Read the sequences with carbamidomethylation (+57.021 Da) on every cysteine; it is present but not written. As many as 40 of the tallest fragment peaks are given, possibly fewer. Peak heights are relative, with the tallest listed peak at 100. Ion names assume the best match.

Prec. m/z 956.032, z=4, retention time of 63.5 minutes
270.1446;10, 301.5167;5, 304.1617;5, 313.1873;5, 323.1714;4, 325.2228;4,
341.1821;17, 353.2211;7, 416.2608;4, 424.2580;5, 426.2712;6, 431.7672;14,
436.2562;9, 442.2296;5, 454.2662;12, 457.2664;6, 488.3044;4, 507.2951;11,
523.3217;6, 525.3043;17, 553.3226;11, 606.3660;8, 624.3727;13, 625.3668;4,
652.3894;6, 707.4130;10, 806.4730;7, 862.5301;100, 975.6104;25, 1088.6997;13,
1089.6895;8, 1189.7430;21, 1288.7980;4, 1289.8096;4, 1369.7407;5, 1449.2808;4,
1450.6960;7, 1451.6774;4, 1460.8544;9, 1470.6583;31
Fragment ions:
* 862.5301 = y(7)
* 975.6104 = y(8)
* 1189.7430 = y(10)
* 525.3043 = b(6)
* 341.1821 = b(4)
* 431.7672 = y(7)²⁺
* 624.3727 = b(7)
* 1088.6997 = y(9)
* 454.2662 = b(5)
* 507.2951 = b(6)-H2O
* 553.3226 = y(4)
* 270.1446 = b(3)
* 707.4130 = b(8)-H2O
* 1460.8544 = y(13)
* 436.2562 = b(5)-H2O
* 606.3660 = b(7)-H2O
* 806.4730 = b(9)-H2O
* 353.2211 = int. PAAL
* 652.3894 = y(5)
* 426.2712 = a(5)
* 523.3217 = int. PAALAV
* 424.2580 = int. PAALA
* 1369.7407 = y(27)²⁺
* 313.1873 = a(4)
* 1289.8096 = y(11) iso1
* 1288.7980 = y(11)
* 488.3044 = y(8)²⁺
* 416.2608 = y(3)
* 323.1714 = b(4)-H2O
Proposed sequence: TPAALAVTVTGTPAAARPVAADSDGVGDVTLLPIVHQLR [0.90]
Mods: none | Calculated monoisotopic mass: 3820.0847 Da | Intensity explained: 82% | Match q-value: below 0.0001 | Residues the ladder does not order: T1-A3, T8-T12, P13-V26, G27-D28, P33-I34, Q37-R39

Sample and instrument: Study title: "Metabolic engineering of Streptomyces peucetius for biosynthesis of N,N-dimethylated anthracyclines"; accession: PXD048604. The sample under study is from Streptomyces peucetius subsp. caesius. Proteins were cut into peptides with trypsin. The peptide ions were fragmented by HCD; the mass spectrometer was Q Exactive HF.